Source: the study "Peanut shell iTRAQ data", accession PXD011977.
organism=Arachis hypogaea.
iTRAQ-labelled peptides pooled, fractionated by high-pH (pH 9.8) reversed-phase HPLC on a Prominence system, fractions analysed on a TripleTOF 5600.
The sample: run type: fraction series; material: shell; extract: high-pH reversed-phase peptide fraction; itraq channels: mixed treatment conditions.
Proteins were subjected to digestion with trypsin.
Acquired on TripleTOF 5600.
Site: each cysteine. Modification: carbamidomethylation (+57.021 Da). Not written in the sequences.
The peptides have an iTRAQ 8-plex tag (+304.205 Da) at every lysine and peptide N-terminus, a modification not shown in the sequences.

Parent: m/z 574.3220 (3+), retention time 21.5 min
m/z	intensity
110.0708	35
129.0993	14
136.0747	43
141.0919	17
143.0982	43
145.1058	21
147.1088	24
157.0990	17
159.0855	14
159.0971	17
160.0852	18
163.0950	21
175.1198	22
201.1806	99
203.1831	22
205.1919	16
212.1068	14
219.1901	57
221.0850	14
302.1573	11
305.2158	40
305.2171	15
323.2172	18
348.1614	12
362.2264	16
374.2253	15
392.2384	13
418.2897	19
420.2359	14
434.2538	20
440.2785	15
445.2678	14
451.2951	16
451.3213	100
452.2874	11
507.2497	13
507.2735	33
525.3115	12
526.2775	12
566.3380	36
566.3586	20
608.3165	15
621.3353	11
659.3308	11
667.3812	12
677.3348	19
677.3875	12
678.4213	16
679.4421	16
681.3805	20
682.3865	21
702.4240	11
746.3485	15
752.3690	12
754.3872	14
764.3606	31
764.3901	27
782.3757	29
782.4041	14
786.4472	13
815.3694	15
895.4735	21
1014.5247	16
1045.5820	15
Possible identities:
1) SDTSSLFIDK [near certain]
Mods: only the fixed ones | Calculated mass: 1719.9504 Da | Precursor error: -3.6 ppm | Intensity explained: 23% | Backbone bonds with an ion: 8 of 9 | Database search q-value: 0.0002 | Neutral mass: 1719.944 Da
Peak labels:
392.2384,b1
451.3213,y1
507.2735,b2
566.3380,y2
608.3165,b3
677.3348,b4-H2O
679.4421,y3
754.3872,a5
764.3606,b5-H2O
782.3757,b5
895.4735,b6